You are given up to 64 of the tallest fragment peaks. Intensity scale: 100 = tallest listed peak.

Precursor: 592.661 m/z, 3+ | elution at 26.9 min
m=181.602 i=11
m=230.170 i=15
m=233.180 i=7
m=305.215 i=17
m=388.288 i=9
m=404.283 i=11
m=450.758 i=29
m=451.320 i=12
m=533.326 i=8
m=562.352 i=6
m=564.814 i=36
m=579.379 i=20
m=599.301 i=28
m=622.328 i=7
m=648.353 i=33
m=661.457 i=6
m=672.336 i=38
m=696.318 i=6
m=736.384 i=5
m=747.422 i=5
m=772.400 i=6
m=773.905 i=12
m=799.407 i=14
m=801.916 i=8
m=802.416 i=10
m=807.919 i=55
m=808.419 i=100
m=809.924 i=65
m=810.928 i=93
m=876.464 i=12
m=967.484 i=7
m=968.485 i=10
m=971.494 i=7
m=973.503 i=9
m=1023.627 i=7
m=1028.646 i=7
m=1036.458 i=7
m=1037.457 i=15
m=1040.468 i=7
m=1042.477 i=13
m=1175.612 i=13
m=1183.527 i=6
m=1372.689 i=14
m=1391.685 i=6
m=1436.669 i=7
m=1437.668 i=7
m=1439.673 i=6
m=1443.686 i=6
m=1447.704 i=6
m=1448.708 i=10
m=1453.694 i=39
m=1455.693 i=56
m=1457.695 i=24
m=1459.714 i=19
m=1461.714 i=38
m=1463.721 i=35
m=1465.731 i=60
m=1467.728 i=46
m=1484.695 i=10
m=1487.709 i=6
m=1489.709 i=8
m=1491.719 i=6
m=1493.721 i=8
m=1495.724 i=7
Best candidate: [+304.2071]-VEDVEALDQK[+304.2071] with a sodium ion in place of a proton (+21.982 Da); the site is not settled 0.90
Protein match: Glycogen phosphorylase, brain form (Pygb, Q8CI94)
Protein positions: 716-725
Species: Mus musculus
Neutral mass: 1774.961 Da
Marked peaks: 451.320: y1, 579.379: y2, 450.758: y5 2+, 564.814: y7 2+, 622.328: y8 2+, 1372.689: y9, 404.283: b1, 533.326: b2, 648.353: b3, 747.422: b4, 876.464: b5, 562.352: y2-NH3, 305.215: whole tag

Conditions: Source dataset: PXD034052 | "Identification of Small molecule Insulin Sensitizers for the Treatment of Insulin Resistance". Sample source (organism): Mus musculus. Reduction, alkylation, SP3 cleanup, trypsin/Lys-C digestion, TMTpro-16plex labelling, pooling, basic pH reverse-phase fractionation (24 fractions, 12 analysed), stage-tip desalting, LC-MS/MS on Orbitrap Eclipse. The sample: multiplex: pooled TMTpro-16plex channels of mixed experimental conditions. The sample was digested using trypsin. Instrument: Orbitrap Eclipse; fragmentation: HCD.